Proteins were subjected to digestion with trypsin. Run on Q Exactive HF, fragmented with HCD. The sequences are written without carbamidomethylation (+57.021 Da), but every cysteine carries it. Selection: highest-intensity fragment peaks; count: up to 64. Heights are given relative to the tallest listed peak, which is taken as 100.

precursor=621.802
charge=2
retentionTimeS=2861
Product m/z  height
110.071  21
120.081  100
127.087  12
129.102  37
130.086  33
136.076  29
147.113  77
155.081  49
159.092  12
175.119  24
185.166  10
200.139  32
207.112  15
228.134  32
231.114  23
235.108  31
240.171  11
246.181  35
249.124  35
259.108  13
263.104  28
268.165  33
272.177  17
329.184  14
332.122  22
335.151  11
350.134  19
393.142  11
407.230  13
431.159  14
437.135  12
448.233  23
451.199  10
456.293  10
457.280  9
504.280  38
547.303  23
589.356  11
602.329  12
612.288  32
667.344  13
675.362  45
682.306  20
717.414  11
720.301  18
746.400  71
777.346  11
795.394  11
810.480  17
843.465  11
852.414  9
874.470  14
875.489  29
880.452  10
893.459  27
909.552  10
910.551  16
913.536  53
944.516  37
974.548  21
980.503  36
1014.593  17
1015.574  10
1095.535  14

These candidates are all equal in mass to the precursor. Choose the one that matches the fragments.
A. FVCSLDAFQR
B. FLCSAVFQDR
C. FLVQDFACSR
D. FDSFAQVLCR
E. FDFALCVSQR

D
Matched b and y ions stand at 2 for A, 2 for B, 2 for C, 11 for D and 4 for E.

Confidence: very high, 99%
Explained peaks:
* 120.081 = immonium F
* 746.400 = y6
* 675.362 = y5
* 980.503 = y8
* 235.108 = a2
* 263.104 = b2
* 893.459 = y7
* 175.119 = y1
* 547.303 = y4
* 448.233 = y3
* 332.122 = b3-H2O
* 350.134 = b3
* 1095.535 = y9
* 335.151 = y2
* 777.346 = b7-H2O